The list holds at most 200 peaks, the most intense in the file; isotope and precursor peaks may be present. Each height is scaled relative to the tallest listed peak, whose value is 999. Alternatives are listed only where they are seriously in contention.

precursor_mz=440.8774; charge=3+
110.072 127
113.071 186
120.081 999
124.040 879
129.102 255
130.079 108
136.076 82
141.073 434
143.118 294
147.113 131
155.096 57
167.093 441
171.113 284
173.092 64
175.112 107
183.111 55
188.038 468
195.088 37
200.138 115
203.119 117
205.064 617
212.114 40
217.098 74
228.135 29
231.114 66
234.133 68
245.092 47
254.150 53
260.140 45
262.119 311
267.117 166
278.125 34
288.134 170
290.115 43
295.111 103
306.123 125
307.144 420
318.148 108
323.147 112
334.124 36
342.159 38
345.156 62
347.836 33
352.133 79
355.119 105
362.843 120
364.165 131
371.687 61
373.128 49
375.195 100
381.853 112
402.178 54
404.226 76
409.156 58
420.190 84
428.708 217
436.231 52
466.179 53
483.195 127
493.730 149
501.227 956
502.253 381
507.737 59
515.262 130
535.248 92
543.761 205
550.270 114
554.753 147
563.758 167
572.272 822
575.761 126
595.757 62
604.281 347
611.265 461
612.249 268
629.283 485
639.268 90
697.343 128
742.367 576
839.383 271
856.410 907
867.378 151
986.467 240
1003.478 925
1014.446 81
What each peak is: 120.081 is imm F | 501.227 is y3 | 1003.478 is y7 | 856.410 is y6 | 205.064 is int(GM[Oxidation]) | 742.367 is y5 | 629.283 is y4 | 307.144 is y2 | 262.119 is int(FN) | 143.118 is a2 | 171.113 is b2 | 839.383 is y6-NH3 | 129.102 is y1-H2O | 428.708 is y6²⁺ | 543.761 is y8-CH4SO²⁺ | 267.117 is int(M[Oxidation]F-CO) | 493.730 is y7-NH3²⁺ | 147.113 is y1 | 515.262 is b5-CH4SO | 110.072 is imm H | 575.761 is y8²⁺ | 200.138 is int(NI-CO) | 550.270 is int(NIQH[Carbamidomethyl]) | 323.147 is int(QH[Carbamidomethyl]) | 318.148 is b3 | 355.119 is int(H[Carbamidomethyl]C[Carbamidomethyl]) | 295.111 is int(M[Oxidation]F) | 352.133 is int(GM[Oxidation]F) | 595.757 is y9-NH3²⁺ | 371.687 is y5²⁺ | 409.156 is int(M[Oxidation]FN) | 254.150 is b3-CH4SO | 466.179 is int(GM[Oxidation]FN) | 436.231 is int(IQH[Carbamidomethyl]) | 290.115 is y2-NH3 | 228.135 is int(NI)
Interpretation: LGM[Oxidation]FNIQH[Carbamidomethyl]C[Carbamidomethyl]K
Confidence: 0.90
Mods: oxidation on M3, carbamidomethylation on H8 and carbamidomethylation on C9 | Formula: C56H89N17O16S2 | Precursor mass error: -0.8 ppm | Bonds covered: 8 of 9 | Species: Homo sapiens | Order not fixed by the main ion series: L1-G2

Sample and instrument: Sample origin: Homo sapiens. Proteolysis was carried out with trypsin. Instrument used: Orbitrap Exploris 480.